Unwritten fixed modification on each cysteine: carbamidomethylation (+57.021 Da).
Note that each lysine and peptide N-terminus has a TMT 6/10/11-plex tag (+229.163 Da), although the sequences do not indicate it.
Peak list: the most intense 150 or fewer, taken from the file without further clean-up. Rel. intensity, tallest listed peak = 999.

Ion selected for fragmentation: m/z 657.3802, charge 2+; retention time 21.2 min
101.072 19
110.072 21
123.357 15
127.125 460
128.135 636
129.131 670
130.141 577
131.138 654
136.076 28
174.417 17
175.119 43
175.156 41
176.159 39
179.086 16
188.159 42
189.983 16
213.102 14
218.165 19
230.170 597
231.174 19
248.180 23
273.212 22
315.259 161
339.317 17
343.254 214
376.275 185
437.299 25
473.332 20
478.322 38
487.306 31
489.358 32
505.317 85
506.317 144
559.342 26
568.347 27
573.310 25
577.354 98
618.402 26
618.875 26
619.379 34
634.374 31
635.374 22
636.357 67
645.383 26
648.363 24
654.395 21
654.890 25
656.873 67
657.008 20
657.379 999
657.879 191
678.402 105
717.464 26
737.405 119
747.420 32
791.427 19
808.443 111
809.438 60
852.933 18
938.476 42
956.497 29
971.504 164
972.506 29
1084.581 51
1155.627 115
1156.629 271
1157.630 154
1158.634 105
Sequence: LYATMEK, firm
Mass error: -0.6 ppm
Matched intensity: 79%
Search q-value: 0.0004
Order not fixed by the main ion series: none
Labelled peaks: 657.379 parent++, 129.131 reporter ion, 131.138 reporter ion, 128.135 reporter ion, 230.170 intact tag, 130.141 reporter ion, 127.125 reporter ion, 343.254 b1, 657.879 parent++ M+1, 376.275 y1, 971.504 y6, 315.259 a1, 506.317 b2, 737.405 y4, 808.443 y5, 678.402 b4, 577.354 b3, 505.317 y2, 636.357 y3, 938.476 b6, 478.322 a2, 487.306 y2-H2O, 972.506 y6 M+1, 136.076 imm(Y), 559.342 b3-H2O, 791.427 b5-H2O, 231.174 intact tag M+1

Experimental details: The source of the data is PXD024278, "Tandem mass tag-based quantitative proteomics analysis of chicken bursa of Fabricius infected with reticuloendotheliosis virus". Sample: Gallus gallus. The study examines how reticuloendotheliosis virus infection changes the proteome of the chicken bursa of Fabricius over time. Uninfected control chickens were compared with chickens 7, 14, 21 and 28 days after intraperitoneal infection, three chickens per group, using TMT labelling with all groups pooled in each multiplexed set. Sample conditions: strain: specific-pathogen-free chicken; material: bursa of Fabricius; fraction: 5. Digest: trypsin. Data were collected with HCD fragmentation on Q Exactive Plus.